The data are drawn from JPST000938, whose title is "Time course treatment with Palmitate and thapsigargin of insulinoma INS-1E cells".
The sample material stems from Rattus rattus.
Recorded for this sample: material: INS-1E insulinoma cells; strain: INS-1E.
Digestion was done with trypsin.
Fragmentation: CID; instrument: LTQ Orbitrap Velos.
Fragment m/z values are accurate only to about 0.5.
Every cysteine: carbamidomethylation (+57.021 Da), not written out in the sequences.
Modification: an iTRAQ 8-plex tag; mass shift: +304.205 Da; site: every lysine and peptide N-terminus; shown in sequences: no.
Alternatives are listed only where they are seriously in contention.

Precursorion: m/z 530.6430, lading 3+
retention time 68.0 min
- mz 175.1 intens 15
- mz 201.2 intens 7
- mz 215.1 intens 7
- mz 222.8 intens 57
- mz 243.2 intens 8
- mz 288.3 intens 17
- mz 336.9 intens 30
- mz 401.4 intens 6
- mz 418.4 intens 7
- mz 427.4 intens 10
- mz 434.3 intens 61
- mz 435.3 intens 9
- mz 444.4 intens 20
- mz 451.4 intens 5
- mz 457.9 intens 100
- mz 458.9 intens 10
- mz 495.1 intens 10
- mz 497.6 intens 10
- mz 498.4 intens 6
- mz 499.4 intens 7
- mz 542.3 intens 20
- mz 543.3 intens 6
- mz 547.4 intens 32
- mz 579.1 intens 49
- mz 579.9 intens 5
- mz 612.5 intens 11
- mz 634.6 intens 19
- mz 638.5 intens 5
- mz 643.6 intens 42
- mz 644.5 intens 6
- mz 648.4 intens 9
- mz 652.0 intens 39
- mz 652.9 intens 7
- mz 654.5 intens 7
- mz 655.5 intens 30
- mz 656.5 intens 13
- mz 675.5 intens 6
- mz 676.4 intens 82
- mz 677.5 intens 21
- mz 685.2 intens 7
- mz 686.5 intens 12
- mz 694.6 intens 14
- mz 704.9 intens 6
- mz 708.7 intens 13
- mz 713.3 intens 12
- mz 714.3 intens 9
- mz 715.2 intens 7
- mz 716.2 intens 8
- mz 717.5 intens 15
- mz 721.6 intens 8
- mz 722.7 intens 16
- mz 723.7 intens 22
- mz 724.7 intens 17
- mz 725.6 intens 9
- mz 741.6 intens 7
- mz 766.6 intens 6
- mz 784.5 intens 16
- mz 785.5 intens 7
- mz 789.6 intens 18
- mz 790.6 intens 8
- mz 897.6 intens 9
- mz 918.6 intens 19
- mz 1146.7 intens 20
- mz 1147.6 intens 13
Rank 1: ELELELDRLR, 99%
Calculated monoisotopic mass: 1588.9091 Da | Precursor error: -1.2 ppm | Explained intensity: 68% | Cleavages seen: 8 of 9 | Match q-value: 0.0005 | Residues whose order the peaks leave open: L6-D7
Peaks accounted for:
* 457.9 = y7^2+
* 676.4 = b3
* 434.3 = b1
* 222.8 = y3^2+
* 579.1 = y9^2+
* 652.0 = b8^2+
* 547.4 = b2
* 336.9 = y5^2+
* 655.5 = y5-17
* 677.5 = b3 M+1
* 444.4 = y3
* 542.3 = y4-17
* 1146.7 = b7
* 918.6 = b5
* 789.6 = b4
* 288.3 = y2
* 784.5 = y6-17
* 175.1 = y1
* 708.7 = b9^2+
* 656.5 = y5-17 M+1
* 1147.6 = b7 M+1
* 427.4 = y3-17
* 648.4 = a3
* 897.6 = y7-17
* 435.3 = b1 M+1
* 790.6 = b4 M+1
* 654.5 = y5-18
* 785.5 = y6-17 M+1
* 543.3 = y4-17 M+1
* 401.4 = y6^2+